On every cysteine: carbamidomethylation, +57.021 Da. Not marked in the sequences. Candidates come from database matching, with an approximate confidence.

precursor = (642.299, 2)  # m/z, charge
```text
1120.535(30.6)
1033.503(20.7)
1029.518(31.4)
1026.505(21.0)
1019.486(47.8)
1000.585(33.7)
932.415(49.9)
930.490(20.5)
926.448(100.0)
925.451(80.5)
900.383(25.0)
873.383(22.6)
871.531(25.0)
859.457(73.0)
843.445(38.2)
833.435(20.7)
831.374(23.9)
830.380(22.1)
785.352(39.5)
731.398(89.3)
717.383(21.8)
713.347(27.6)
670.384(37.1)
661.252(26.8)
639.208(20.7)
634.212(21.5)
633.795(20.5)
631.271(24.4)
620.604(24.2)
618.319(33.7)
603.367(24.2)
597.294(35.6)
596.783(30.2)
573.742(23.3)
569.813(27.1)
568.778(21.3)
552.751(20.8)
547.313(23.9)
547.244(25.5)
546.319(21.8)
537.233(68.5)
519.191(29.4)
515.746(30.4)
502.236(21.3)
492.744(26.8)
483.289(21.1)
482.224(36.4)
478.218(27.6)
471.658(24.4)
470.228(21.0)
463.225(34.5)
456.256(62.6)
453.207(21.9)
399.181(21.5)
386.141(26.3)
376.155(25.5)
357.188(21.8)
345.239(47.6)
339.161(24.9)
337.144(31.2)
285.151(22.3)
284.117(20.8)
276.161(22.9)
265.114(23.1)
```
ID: YTCQEWAVVK - likely
Neutral mass: 1282.583 Da
Fragment annotation:
```text
1120.535(30.6) "y9"
1033.503(20.7) "?"
1029.518(31.4) "?"
1026.505(21.0) "?"
1019.486(47.8) "y8"
1000.585(33.7) "?"
932.415(49.9) "?"
930.490(20.5) "?"
926.448(100.0) "?"
925.451(80.5) "?"
900.383(25.0) "?"
873.383(22.6) "?"
871.531(25.0) "?"
859.457(73.0) "y7"
843.445(38.2) "?"
833.435(20.7) "?"
831.374(23.9) "?"
830.380(22.1) "?"
785.352(39.5) "?"
731.398(89.3) "y6"
717.383(21.8) "?"
713.347(27.6) "?"
670.384(37.1) "?"
661.252(26.8) "?"
639.208(20.7) "?"
634.212(21.5) "?"
633.795(20.5) "prec-NH3++"
631.271(24.4) "?"
620.604(24.2) "?"
618.319(33.7) "?"
603.367(24.2) "?"
597.294(35.6) "?"
596.783(30.2) "?"
573.742(23.3) "?"
569.813(27.1) "?"
568.778(21.3) "?"
552.751(20.8) "?"
547.313(23.9) "?"
547.244(25.5) "?"
546.319(21.8) "?"
537.233(68.5) "?"
519.191(29.4) "?"
515.746(30.4) "?"
502.236(21.3) "?"
492.744(26.8) "?"
483.289(21.1) "?"
482.224(36.4) "?"
478.218(27.6) "?"
471.658(24.4) "?"
470.228(21.0) "?"
463.225(34.5) "?"
456.256(62.6) "?"
453.207(21.9) "?"
399.181(21.5) "?"
386.141(26.3) "?"
376.155(25.5) "?"
357.188(21.8) "?"
345.239(47.6) "?"
339.161(24.9) "?"
337.144(31.2) "?"
285.151(22.3) "?"
284.117(20.8) "?"
276.161(22.9) "?"
265.114(23.1) "b2"
```

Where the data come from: Digestion was done with trypsin. Data acquired on timsTOF Pro.